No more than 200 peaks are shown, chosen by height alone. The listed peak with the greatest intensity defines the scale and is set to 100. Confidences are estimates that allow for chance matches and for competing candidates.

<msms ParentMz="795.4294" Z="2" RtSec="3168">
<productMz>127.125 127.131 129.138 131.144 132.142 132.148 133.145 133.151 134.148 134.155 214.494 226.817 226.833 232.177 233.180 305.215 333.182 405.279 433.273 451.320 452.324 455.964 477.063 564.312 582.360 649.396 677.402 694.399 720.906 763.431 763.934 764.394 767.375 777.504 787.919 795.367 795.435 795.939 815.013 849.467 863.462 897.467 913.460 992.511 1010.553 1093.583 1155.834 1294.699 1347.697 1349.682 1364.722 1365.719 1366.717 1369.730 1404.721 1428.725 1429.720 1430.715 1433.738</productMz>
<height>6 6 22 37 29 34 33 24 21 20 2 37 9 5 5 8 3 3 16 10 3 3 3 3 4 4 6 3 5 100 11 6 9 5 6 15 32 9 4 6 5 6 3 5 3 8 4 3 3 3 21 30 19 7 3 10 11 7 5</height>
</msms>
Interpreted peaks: 451.320 is y(1) | 913.460 is y(5) | 433.273 is b(1) | 564.312 is b(2) | 677.402 is b(3) | 863.462 is b(5) | 992.511 is b(6) | 849.467 is y(5)-CH4SO | 1093.583 is y(7)-CH4SO | 405.279 is a(1) | 649.396 is a(3) | 763.431 is precursor-CH4SO++ | 795.435 is precursor++ | 305.215 is whole tag | 127.125 is reporter ion | 127.131 is reporter ion | 129.138 is reporter ion | 131.144 is reporter ion | 132.142 is reporter ion | 132.148 is reporter ion | 133.145 is reporter ion | 133.151 is reporter ion | 134.148 is reporter ion | 134.155 is reporter ion | 452.324 is y(1) isotope | 763.934 is precursor-CH4SO++ isotope | 795.939 is precursor++ isotope
Ranking: {"(tmtpro)-QMLGEEM(ox)K(tmtpro)": "90%"}
Modified residues: a TMTpro tag on the N-terminus, oxidation on M7 and a TMTpro tag on K8
Molecular formula: C55[13C]14H118N12[15N]4O21S2
Calculated mass: 1588.8450 Da
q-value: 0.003
Neutral mass: 1588.844 Da
Residues the ladder does not order: G4-E5

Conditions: The protein sample was treated with trypsin for digestion. Mass spectrometer: Orbitrap Fusion Lumos.